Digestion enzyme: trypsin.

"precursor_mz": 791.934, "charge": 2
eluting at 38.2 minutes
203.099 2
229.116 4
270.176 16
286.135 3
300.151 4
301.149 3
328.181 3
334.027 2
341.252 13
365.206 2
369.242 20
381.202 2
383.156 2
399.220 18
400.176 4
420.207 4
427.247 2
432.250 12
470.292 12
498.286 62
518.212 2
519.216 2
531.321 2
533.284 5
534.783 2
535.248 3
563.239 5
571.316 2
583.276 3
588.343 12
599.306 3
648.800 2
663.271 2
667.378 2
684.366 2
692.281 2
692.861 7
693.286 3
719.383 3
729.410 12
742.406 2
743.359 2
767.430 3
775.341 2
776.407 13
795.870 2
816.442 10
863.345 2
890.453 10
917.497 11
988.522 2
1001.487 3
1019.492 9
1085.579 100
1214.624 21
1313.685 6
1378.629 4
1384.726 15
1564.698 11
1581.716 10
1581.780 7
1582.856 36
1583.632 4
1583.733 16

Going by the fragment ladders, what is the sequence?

The precursor ion at m/z 791.934 carries charge 2+, so its neutral mass is 1581.853 Da.

The y series goes from the C-terminus, and its starting value is water plus a proton (19.018):
y(n) 420.207: +401.189 = an unassigned stretch
y(n) 533.284: +113.077 = L/I
y(n) 729.410: +196.126 = possibly P + V
y(n) 816.442: +87.032 = S
y(n) 917.497: +101.055 = T
y(n) 988.522: +71.025 = A
y(n) 1085.579: +97.057 = P
y(n) 1214.624: +129.045 = E
y(n) 1313.685: +99.061 = V
y(n) 1384.726: +71.041 = A
Subtract the last y ion from the whole peptide (MH+): 198.13 = a gap consistent with V + V

b series, read from the N-terminus, beginning at a proton (1.007):
b(n) 270.176: +269.169 = possibly L/I + R
b(n) 369.242: +99.066 = V
b(n) 498.286: +129.044 = E
b(n) 767.430: +269.144 = an unassigned stretch

Partial sequence: [gap 198.13]AVEPATS[gap 196.126]L[gap 401.189]. L stands for leucine or isoleucine, which have the same mass.

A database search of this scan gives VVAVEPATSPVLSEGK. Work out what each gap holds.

198.13: VV, 198.137 by calculation
196.126: PV, 196.121 by calculation
401.189: SEGK, 401.191 by calculation
Calculated mass 1581.861 Da; observed 1581.853 Da.

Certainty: 99%
Explained peaks: internal VE = 229.116, b3 = 270.176, a4 = 341.252, b4 = 369.242, internal VAVE = 399.220, y4 = 420.207, a5 = 470.292, b5 = 498.286, y5 = 533.284, y11-NH3++ = 534.783, y12-NH3++ = 599.306, y14-NH3++ = 684.366, y14++ = 692.861, y7 = 729.410, y15++ = 742.406, b8 = 767.430, y8 = 816.442, y9 = 917.497, y10 = 988.522, y11 = 1085.579, y12 = 1214.624, y13 = 1313.685, y14 = 1384.726, prec = 1582.856